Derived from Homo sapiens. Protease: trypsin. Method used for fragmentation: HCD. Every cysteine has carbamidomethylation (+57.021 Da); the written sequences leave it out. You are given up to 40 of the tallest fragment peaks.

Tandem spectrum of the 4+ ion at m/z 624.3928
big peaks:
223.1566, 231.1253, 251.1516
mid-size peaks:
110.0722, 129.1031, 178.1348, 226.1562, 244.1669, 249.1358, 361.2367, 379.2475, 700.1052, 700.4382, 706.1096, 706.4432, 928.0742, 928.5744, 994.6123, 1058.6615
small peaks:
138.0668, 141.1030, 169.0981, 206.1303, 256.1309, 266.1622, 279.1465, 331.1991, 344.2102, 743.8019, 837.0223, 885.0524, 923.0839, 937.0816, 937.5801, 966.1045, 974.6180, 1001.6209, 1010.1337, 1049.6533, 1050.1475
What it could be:
1. KHLPASYLYRVVLLRLKLSPK (0.90)
PTMs: none
Calculated monoisotopic mass: 2493.5312 Da
Error: +4.4 ppm
Share of listed intensity explained: 46%
Backbone bonds with an ion: 6 of 20
Protein match: Raftlin-2 (RFTN2, Q52LD8)
Observed mass: 2493.542 Da
Annotation:
- y1-H2O, 129.1031
- y18+++ 13C, 706.4432
- immonium H, 110.0722
- y18++, 1058.6615
- y18+++, 706.1096
- y2, 244.1669
- b2-NH3, 249.1358
- b3-H2O, 361.2367
- y2-H2O, 226.1562
- b3, 379.2475
- b2, 266.1622
- y19+++, 743.8019
- y17++, 1010.1337
- y18-NH3++, 1050.1475
- y3, 331.1991
- y16++, 974.6180
- y17-NH3++, 1001.6209
- y18-H2O++, 1049.6533
- internal PAS, 256.1309
- y16-NH3++, 966.1045